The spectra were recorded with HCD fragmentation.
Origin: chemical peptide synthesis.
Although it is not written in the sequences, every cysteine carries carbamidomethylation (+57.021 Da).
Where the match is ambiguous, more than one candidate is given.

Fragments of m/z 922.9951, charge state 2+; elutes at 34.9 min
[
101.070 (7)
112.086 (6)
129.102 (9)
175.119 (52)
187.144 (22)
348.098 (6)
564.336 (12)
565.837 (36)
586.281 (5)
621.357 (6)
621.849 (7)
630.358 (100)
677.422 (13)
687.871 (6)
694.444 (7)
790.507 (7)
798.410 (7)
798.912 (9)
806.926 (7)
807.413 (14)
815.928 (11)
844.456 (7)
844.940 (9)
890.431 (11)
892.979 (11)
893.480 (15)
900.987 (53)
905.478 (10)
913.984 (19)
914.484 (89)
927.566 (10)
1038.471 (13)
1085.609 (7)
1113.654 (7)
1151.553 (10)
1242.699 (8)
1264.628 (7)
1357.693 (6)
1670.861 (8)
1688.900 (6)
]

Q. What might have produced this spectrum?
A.
  TIQQDEWHLLHLRR | 99%

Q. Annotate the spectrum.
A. imm. Q 101.07, imm. R-NH3 112.09, y1 175.12, a2 187.14, y4-NH3 564.34, y8(2+) 565.84, b5 586.28, y9-H2O(2+) 621.36, y9-NH3(2+) 621.85, y9(2+) 630.36, y5-NH3 677.42, y10(2+) 687.87, y5 694.44, y6-NH3 790.51, y12-H2O(2+) 806.93, y12-NH3(2+) 807.41, y12(2+) 815.93, prec-H2O(2+) 913.98, prec-NH3(2+) 914.48, y7-NH3 927.57, b9 1151.55, b10 1264.63, b13 1670.86

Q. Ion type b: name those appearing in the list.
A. b5, b9, b10 and b13.

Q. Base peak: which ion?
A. The m/z 630.358 peak is y9(2+), meaning the last 9 residues (EWHLLHLRR), charge 2+.

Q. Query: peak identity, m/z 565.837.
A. m/z 565.837 is y8(2+): the last 8 residues (WHLLHLRR), charge 2+.

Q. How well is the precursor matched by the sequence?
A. Error -2.7 ppm vs. calculated m/z 922.9976.